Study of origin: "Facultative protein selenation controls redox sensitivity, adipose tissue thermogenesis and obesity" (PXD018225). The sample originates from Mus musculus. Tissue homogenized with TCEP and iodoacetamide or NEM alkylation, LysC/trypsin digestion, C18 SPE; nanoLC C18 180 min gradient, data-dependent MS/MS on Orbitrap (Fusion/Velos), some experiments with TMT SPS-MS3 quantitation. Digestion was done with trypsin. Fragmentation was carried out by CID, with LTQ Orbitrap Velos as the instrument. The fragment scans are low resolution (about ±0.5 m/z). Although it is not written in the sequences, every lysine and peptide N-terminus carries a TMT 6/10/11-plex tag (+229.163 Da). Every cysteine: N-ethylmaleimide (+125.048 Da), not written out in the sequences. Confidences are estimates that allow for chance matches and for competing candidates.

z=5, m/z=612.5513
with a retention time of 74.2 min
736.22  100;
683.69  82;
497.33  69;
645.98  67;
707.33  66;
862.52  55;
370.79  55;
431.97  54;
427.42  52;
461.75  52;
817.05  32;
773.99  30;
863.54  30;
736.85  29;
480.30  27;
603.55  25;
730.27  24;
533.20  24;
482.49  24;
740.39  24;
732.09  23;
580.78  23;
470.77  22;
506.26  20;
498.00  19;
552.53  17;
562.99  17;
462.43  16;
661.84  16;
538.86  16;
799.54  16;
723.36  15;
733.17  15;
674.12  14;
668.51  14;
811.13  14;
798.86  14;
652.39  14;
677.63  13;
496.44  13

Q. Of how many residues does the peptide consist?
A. A total of 23 residues.

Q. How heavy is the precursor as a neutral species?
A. 3057.720 Da [(m/z − 1.00728) × 5].

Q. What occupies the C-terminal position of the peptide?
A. It is arginine (R).

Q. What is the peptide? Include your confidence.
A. HLMELSALDKQEELTPLGVHLAR [very high, 99%]

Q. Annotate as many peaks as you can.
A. 496.44 -> y4; 652.39 -> y6 +GV; 862.52 -> y8 +PL; 431.97 -> y8^2+; 538.86 -> y10^2+ +LT; 603.55 -> y11^2+ +E; 732.09 -> y13^2+ +QE; 645.98 -> y15^3+ +DK; 683.69 -> y16^3+ +L; 707.33 -> y17^3+ +A; 736.22 -> y18^3+ +S; 773.99 -> y19^3+ +L; 817.05 -> y20^3+ +E; 480.30 -> b2 +HL; 740.39 -> b4 +ME; 370.79 -> b4^2+; 427.42 -> b5^2+ +L; 470.77 -> b6^2+ +S; 506.26 -> b7^2+ +A; 562.99 -> b8^2+ +L; 482.49 -> y9^2+ or y13-H2O^3+; 863.54 -> y8 isotope

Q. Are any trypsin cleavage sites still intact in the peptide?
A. Missed sites: 1, after K10.